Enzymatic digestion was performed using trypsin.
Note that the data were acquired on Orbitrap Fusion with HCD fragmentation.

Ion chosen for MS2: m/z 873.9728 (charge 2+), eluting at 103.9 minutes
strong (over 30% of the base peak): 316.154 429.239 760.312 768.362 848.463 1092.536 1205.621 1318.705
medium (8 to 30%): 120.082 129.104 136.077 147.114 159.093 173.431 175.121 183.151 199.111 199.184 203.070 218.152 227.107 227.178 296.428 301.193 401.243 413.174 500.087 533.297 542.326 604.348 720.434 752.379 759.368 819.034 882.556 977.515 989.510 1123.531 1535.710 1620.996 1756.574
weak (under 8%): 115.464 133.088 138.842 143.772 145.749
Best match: SDIILLDEPFASLDAK (very high, 99%)
Modified residues: none
Mass error: +12.8 ppm
Explained intensity: 59%
Backbone bonds with an ion: 10 of 15
Stretches of unproven order: S1-D2, P9-A11, S12-D14
Fragment annotation: imm(F) = 120.082, y1-H2O = 129.104, y1 = 147.114, internal EP-CO = 199.111, internal II-CO = 199.184, b2 = 203.070, y2 = 218.152, internal EP = 227.107, internal II = 227.178, b3 = 316.154, a4 = 401.243, b4 = 429.239, y5 = 533.297, b5 = 542.326, y8 = 848.463, y9 = 977.515, y10 = 1092.536, y11 = 1205.621, y12 = 1318.705